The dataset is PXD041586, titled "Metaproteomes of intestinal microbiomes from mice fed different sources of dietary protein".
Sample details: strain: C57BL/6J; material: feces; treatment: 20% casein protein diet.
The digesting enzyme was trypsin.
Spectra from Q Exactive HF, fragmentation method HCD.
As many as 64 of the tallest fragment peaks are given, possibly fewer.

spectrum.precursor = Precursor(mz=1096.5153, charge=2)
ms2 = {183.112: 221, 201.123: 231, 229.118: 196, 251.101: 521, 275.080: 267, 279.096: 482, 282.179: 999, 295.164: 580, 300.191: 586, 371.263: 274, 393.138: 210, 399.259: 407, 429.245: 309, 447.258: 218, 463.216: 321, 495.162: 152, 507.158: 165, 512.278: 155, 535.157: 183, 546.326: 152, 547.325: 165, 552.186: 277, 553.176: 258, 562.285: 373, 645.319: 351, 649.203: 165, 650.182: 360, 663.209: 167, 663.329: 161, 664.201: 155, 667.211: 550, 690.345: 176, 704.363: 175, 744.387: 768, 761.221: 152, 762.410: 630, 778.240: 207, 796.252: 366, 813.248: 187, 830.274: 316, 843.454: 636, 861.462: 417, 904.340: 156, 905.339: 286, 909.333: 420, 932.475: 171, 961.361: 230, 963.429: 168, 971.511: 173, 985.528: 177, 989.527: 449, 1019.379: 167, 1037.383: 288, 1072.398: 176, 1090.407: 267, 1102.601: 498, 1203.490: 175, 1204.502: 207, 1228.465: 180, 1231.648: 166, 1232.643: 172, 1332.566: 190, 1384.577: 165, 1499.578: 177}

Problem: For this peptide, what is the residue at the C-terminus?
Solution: Leucine or isoleucine [L/I].

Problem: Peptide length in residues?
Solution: Residues: 19.

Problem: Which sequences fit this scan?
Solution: VTVVFTDVQLEGGC[Carbamidomethyl]NYDYI (confidence 0.99)

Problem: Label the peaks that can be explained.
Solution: 183.112 (b2-H2O) | 201.123 (b2) | 251.101 (int YD-CO) | 275.080 (int C[Carbamidomethyl]N) | 279.096 (int YD) | 282.179 (b3-H2O) | 295.164 (y2) | 300.191 (b3) | 371.263 (a4) | 393.138 (int NYD) | 399.259 (b4) | 447.258 (int TVVF) | 463.216 (int VFTD) | 495.162 (int GC[Carbamidomethyl]NY) | 546.326 (b5) | 744.387 (b7-H2O) | 762.410 (b7) | 843.454 (b8-H2O) | 861.462 (b8) | 904.340 (y7) | 961.361 (y8) | 971.511 (b9-H2O) | 989.527 (b9) | 1072.398 (y9-H2O) | 1090.407 (y9) | 1102.601 (b10) | 1203.490 (y10) | 1204.502 (y10 13C) | 1231.648 (b11) | 1232.643 (b11 13C)